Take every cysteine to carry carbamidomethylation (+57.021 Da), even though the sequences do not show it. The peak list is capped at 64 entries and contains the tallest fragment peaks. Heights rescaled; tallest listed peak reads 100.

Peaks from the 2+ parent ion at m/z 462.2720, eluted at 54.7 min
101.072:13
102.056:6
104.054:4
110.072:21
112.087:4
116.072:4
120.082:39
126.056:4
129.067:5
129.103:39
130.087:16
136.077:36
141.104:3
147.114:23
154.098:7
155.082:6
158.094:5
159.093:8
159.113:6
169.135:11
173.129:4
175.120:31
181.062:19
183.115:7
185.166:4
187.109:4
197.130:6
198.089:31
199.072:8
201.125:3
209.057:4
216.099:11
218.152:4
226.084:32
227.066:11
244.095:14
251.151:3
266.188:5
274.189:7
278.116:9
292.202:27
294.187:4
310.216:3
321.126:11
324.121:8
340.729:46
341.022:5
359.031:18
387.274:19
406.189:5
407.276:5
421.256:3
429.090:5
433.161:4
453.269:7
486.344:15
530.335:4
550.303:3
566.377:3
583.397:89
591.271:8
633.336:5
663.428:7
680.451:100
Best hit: QDPPVLVR
Confidence: high, 99%
Modifications: none; Molecular formula: C41H70N12O12; Calculated monoisotopic mass: 922.5236 Da; Precursor error: +6.3 ppm; Intensity explained: 53%; Protein: Carboxylic ester hydrolase (A0A8R1WEH8); Protein positions: 268-275; Taxon: Bombyx mori
Ion assignments: a1 = 101.07 | imm(R-NH3) = 112.09 | y1-NH3 = 158.09 | internal-PV-CO = 169.14 | y1 = 175.12 | internal-PV = 197.13 | a2 = 216.10 | b2-H2O = 226.08 | b2-NH3 = 227.07 | b2 = 244.10 | y2 = 274.19 | y5^2 = 292.20 | internal-PVL = 310.22 | b3-NH3 = 324.12 | y6^2 = 340.73 | y3 = 387.27 | prec-H2O^2 = 453.27 | y4 = 486.34 | y5 = 583.40 | y6-NH3 = 663.43 | y6 = 680.45

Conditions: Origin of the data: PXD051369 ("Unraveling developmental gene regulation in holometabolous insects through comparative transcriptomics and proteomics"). Source species: Bombyx mori. Recorded for this sample: material: whole animal; time: egg, freshly laid (white); stage: egg. The proteins had been digested by trypsin. Tandem mass spectra were obtained on Orbitrap Exploris 480 by means of HCD fragmentation.